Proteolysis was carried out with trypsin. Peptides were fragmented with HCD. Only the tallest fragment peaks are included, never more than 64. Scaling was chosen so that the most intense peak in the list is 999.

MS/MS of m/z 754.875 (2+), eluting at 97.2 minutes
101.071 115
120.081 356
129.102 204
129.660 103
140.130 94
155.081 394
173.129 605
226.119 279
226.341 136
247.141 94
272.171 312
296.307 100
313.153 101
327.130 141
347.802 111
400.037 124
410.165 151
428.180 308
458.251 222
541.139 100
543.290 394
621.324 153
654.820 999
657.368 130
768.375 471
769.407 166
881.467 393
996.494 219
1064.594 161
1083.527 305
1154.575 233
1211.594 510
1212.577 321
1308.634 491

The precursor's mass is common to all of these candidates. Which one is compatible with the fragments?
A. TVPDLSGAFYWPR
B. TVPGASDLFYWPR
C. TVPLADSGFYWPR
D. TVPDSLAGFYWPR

Choose B, TVPGASDLFYWPR. The number of matched b and y ions is 7 for A, 11 for B, 7 for C and 7 for D.

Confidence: strong
Ion assignments:
ion	m/z
imm(F)	120.081
int PG	155.081
a2	173.129
int PGA	226.119
y2	272.171
int PGAS	313.153
int PGASD	428.180
y3	458.251
y4	621.324
y11^2	654.820
y5	768.375
y6	881.467
y7	996.494
y8	1083.527
y9	1154.575
y10	1211.594
y11	1308.634